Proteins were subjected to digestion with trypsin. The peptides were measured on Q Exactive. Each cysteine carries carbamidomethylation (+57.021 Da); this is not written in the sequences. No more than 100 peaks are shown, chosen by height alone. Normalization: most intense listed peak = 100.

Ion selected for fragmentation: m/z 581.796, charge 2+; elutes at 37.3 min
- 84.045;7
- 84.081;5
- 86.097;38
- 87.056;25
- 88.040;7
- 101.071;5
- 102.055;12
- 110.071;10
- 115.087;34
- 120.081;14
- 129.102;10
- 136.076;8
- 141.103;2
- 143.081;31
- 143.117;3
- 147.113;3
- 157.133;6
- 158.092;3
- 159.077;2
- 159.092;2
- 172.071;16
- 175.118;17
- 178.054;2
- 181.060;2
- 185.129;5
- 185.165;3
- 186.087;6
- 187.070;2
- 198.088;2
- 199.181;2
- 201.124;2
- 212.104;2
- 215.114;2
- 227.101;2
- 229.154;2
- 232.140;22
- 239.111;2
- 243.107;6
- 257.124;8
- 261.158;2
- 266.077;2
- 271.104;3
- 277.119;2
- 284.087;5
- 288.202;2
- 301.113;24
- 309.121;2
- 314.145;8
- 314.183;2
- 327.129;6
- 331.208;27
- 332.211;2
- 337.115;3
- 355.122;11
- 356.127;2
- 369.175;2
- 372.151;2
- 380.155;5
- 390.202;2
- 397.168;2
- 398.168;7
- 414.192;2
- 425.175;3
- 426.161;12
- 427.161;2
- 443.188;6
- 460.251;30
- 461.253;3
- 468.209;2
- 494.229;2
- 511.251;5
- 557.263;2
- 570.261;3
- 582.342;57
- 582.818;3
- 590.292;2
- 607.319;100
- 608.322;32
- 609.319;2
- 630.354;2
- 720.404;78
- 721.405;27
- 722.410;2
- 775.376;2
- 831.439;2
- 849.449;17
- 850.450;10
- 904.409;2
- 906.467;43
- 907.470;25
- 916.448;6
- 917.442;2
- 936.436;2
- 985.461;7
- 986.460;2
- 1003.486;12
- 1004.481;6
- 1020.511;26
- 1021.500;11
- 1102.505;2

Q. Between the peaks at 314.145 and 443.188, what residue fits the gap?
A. A gap of 129.043 fits glutamate (E), residue mass 129.043.

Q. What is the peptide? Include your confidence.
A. {"AANGEIFEVGR": "99%"}

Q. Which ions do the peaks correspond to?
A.
175.12,y1
232.14,y2
331.21,y3
460.25,y4
607.32,y5
720.40,y6
849.45,y7
906.47,y8
1020.51,y9
143.08,b2
257.12,b3
314.15,b4
443.19,b5
158.09,y1-NH3
215.11,y2-NH3
314.18,y3-NH3
590.29,y5-NH3
831.44,y7-H2O
1003.49,y9-NH3
239.11,b3-H2O
425.18,b5-H2O
426.16,b5-NH3
115.09,a2
159.08,GE-CO internal
172.07,NG internal
186.09,AN internal
187.07,GE internal
243.11,ANG internal
261.16,IF internal
277.12,FE internal
301.11,NGE internal
372.15,ANGE internal
390.20,EIF internal
84.05,Imm-E-H2O
86.10,Imm-L/I
87.06,Imm-N
102.06,Imm-E
120.08,Imm-F
332.21,y3+i
427.16,b5-NH3+i
461.25,y4+i
608.32,y5+i
721.41,y6+i
722.41,y6+2i
850.45,y7+i
907.47,y8+i
1004.48,y9-NH3+i

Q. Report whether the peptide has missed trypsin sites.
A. No missed cleavages.

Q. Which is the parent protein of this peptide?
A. DUF4262 domain-containing protein (RAM_27015, A0A9R0P074), residues 86 to 96.

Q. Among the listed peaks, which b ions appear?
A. b2, b3, b4 and b5.